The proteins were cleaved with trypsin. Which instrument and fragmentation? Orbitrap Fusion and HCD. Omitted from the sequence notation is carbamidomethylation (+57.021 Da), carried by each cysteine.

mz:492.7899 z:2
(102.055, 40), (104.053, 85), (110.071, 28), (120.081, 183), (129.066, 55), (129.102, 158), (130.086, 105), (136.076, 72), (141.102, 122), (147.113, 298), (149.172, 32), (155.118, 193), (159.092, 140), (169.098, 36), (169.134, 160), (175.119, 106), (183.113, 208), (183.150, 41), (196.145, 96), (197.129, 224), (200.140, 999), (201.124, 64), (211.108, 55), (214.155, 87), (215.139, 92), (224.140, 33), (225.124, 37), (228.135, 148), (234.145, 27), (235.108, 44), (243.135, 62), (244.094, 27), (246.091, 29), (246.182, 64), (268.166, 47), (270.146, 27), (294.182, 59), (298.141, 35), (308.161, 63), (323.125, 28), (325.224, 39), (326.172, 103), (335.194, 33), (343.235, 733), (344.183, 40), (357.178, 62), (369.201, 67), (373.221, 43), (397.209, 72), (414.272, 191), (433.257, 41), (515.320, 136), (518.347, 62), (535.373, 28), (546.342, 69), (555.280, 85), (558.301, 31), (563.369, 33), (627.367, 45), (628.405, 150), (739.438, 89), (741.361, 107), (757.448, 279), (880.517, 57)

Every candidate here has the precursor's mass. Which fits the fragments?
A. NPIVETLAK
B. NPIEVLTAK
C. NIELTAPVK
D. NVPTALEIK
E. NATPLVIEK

NIELTAPVK (C).

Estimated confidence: secure
Annotated peaks: {"a2": 200.140, "y3": 343.235, "y1": 147.113, "y7": 757.448, "int PV": 197.129, "y4": 414.272, "int PV-CO": 169.134, "y1-H2O": 129.102, "y6": 628.405, "b2": 228.135, "y5": 515.320, "int AP-CO": 141.102, "y1-NH3": 130.086, "int ELT-H2O": 326.172, "int LT": 215.139, "y7-H2O": 739.438, "y2": 246.182, "int IE": 243.135, "b3": 357.178, "b2-NH3": 211.108, "int APV": 268.166, "int ELT": 344.183, "imm E": 102.055, "y3-H2O": 325.224, "int IE-H2O": 225.124, "int AP": 169.098, "int TAP": 270.146}